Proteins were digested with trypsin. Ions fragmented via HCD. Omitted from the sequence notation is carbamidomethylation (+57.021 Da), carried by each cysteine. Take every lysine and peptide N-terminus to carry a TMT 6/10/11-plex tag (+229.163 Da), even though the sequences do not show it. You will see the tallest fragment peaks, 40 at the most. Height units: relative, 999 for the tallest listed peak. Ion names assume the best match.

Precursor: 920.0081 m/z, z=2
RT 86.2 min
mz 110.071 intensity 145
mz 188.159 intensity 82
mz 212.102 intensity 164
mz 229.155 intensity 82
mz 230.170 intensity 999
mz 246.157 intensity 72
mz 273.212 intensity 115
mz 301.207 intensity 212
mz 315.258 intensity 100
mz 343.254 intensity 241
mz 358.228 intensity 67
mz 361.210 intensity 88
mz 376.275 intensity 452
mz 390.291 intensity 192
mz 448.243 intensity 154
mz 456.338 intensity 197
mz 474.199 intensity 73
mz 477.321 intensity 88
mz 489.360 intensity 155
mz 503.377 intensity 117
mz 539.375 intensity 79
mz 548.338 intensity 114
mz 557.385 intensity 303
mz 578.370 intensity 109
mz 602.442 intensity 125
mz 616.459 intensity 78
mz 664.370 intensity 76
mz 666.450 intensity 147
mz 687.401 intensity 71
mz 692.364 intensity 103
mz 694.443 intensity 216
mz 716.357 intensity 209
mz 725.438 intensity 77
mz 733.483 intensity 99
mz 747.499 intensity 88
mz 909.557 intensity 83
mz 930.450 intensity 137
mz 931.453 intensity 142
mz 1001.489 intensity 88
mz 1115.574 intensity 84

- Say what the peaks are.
  376.275 (y1), 477.321 (y2), 578.370 (y3), 725.438 (y4), 909.557 (y6), 301.207 (b1), 716.357 (b4), 930.450 (b6), 1001.489 (b7), 273.212 (a1), 230.170 (whole tag), 931.453 (b6 iso1)

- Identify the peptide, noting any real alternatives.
  AWNDVDALFTTK
How sure: 99%

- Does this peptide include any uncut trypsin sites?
  Zero.

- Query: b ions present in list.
  b1, b4, b6 and b7.

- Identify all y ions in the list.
  y1, y2, y3, y4 and y6.

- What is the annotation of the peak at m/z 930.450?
  The signal at m/z 930.450 corresponds to b6, namely the first 6 residues (AWNDVD), charge 1+.